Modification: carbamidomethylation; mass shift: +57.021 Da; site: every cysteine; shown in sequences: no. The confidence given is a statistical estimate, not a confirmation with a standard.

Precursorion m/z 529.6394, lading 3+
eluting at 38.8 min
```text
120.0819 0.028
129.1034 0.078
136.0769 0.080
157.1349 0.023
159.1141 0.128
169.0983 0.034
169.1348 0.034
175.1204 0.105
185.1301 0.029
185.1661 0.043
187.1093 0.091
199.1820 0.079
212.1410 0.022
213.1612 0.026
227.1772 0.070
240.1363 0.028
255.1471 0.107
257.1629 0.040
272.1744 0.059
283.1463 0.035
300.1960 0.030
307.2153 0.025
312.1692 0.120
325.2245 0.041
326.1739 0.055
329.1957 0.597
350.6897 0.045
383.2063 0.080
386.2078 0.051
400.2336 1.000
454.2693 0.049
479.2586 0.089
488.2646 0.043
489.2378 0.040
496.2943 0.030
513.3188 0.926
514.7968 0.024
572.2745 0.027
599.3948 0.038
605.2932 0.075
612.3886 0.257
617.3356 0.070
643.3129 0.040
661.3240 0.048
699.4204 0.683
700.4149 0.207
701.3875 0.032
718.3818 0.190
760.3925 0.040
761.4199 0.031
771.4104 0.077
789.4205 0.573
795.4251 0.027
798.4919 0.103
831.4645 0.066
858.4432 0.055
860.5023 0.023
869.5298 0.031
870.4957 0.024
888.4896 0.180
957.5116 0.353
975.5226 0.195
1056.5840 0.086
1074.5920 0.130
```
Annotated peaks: 175.12 is y1 +R, 272.17 is y2 +P, 329.20 is y3 +G, 400.23 is y4 +A, 513.32 is y5 +L, 257.16 is y5++, 612.39 is y6 +V, 699.42 is y7 +S, 798.49 is y8 +V, 869.53 is y9 +A, 325.22 is b3 +KPV, 454.27 is b4 +E, 617.34 is b5 +Y, 718.38 is b6 +T, 789.42 is b7 +A, 888.49 is b8 +V, 975.52 is b9 +S, 488.26 is b9++, 1074.59 is b10 +V, 255.15 is y2-NH3, 312.17 is y3-NH3, 383.21 is y4-NH3, 496.29 is y5-NH3, 307.22 is b3-H2O, 350.69 is b6-H2O++, 771.41 is b7-H2O, 386.21 is b7-H2O++, 957.51 is b9-H2O, 479.26 is b9-H2O++, 1056.58 is b10-H2O, 157.13 is internal LA-CO, 159.11 is internal VS-CO, 169.10 is internal VS-H2O, 185.13 is internal LA, 185.17 is internal VL-CO, 187.11 is internal VS, 213.16 is internal VL, 300.20 is internal SVL, 326.17 is internal PVE, 489.24 is internal PVEY, 661.32 is internal PVEYTA, 136.08 is imm Y
Rank 1: KPVEYTAVSVLAGPR - confident, 99%
Modifications: none; Molecular formula: C72H119N19O21; Calculated monoisotopic mass: 1585.8828 Da; Backbone bonds with an ion: 12 of 14; Protein match: ADP-ribose pyrophosphatase, mitochondrial (NUDT9, Q9BW91); Protein's organism: Homo sapiens; Measured neutral mass: 1585.896 Da

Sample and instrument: Sample origin: Homo sapiens. Peptides were fragmented with HCD.